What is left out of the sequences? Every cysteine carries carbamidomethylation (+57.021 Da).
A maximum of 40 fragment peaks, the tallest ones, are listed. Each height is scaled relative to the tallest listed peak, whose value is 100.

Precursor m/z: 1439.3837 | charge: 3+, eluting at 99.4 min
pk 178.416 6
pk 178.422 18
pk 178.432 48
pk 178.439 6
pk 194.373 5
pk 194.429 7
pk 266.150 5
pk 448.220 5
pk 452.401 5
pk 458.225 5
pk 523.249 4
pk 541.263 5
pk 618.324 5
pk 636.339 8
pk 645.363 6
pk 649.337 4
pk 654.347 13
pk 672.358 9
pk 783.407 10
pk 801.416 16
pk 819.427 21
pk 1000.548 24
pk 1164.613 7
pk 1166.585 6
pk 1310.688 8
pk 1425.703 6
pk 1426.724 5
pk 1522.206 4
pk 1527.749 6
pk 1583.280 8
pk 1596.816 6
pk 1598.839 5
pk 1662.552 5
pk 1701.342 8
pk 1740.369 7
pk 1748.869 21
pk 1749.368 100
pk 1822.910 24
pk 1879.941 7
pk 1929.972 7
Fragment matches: y3+ +DWK = 448.220 | y9+ = 1000.548 | y11+ +FY = 1310.688 | y12+ +D = 1425.703 | y31++ = 1749.368 | y32++ +F = 1822.910 | y34++ +TL = 1929.972 | b5+ = 458.225 | b7+ +TL = 672.358 | b8+ +F = 819.427 | y31-H2O++ = 1740.369 | b6-H2O+ = 541.263 | b7-H2O+ = 654.347 | b8-H2O+ = 801.416 | int(PSVTLF) = 645.363
Peptide call: SSPSVTLFPPSSEELETN[Deamidated]KATLVCTITDFYPGVVTVDWK - speculative; SSPSVTLFPPSSEELETNKATLVCTITDFYPGVVTVDWK with an M+1 precursor - speculative

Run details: This one is from Homo sapiens. Digestion enzyme: trypsin. Precursors were fragmented using HCD; instrument: Orbitrap Fusion Lumos.